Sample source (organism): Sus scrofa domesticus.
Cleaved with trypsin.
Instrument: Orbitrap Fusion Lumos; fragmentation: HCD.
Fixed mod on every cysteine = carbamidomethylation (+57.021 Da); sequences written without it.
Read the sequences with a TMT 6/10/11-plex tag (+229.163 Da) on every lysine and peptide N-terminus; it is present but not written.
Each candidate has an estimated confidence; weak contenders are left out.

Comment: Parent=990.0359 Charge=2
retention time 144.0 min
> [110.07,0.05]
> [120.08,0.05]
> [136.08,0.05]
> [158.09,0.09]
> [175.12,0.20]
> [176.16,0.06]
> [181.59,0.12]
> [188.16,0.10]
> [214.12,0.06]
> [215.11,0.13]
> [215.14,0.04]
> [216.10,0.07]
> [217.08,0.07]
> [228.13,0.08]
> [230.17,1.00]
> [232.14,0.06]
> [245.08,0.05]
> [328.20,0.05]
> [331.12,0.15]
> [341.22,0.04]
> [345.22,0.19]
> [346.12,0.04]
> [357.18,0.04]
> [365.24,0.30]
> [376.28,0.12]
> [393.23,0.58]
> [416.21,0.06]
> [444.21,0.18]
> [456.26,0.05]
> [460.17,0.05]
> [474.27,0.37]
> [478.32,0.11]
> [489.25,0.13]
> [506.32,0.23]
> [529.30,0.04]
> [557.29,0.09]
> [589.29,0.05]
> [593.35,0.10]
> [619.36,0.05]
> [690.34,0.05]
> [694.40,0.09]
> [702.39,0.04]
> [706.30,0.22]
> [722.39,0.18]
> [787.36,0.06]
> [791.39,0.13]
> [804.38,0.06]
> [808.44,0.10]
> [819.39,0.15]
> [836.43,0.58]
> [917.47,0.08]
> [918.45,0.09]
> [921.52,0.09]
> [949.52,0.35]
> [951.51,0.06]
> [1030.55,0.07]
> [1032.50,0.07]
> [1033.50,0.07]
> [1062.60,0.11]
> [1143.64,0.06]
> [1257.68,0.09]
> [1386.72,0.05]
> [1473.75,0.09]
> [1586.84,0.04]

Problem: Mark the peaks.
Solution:
136.08,Imm-Y
158.09,y1-17
175.12,y1
215.11,y2-17
216.10,int. NT
217.08,int. SE
228.13,int. NL
230.17,whole tag
232.14,y2
245.08,int. DE
328.20,y3-17
331.12,int. SEN
341.22,int. NLI
345.22,y3
346.12,int. TDE
357.18,int. ENL
365.24,a1
393.23,b1
444.21,int. ISEN
456.26,y4-18
460.17,int. NTDE
474.27,y4
478.32,a2
506.32,b2
589.29,y5
593.35,b3
690.34,y6
694.40,a4
722.39,b4
787.36,y7-17
804.38,y7
808.44,a5
836.43,b5
917.47,y8
921.52,a6
949.52,b6
1030.55,y9
1062.60,b7
1143.64,y10
1257.68,y11
1386.72,y12
1473.75,y13
1586.84,y14

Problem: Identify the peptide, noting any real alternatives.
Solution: YISENLIINTDELGR (99%)
Further peaks fit a co-eluting peptide: GSDCGIVNVNIPTSGAEIGGAFGGEK (3+, m/z 988.84): y1 376.28, b3 489.25, y4 619.36, b5 706.30, b6 819.39, b7 918.45, y8 951.51, b8 1032.50